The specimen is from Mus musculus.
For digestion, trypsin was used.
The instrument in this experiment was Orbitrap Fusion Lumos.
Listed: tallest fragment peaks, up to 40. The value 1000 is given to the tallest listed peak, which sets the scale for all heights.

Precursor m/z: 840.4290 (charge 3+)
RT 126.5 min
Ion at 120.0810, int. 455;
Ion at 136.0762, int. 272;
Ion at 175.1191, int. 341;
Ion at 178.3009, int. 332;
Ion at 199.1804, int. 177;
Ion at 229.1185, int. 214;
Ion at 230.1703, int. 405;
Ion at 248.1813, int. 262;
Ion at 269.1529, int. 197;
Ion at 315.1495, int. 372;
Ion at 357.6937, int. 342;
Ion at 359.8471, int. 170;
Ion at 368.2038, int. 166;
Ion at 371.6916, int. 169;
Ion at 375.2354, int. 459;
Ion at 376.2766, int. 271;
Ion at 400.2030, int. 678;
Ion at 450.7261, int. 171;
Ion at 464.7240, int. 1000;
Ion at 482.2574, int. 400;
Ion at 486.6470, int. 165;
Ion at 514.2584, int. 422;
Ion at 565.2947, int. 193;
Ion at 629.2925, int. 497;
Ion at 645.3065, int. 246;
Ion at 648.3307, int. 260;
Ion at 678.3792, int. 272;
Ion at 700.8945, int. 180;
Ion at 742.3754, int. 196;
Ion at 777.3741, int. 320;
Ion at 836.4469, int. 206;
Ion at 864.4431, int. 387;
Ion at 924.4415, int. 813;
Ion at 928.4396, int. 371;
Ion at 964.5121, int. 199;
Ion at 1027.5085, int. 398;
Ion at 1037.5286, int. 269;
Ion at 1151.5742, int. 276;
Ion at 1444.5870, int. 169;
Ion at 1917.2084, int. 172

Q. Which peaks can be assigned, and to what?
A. y1 at 175.1191; y3 at 375.2354; y6 at 648.3307; y7 at 777.3741; y8 at 924.4415; y9 at 1037.5286; y10 at 1151.5742; b2 at 482.2574; b3 at 629.2925; b3++ at 315.1495; b4 at 742.3754; b4++ at 371.6916; b5++ at 400.2030; b6 at 928.4396; b6++ at 464.7240; b7 at 1027.5085; b7++ at 514.2584; b3-CH4SO at 565.2947; b4-CH4SO at 678.3792; b6-CH4SO at 864.4431; int(EV) at 229.1185; Imm-F at 120.0810; intact tag at 230.1703

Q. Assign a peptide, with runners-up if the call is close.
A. (+229.16)-HDM(+15.99)IGEVILDNLFEASDLSR
Match confidence: very strong, 99%

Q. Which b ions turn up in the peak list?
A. b2, b3, b4, b5, b6 and b7.

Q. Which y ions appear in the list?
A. y1, y3, y6, y7, y8, y9 and y10.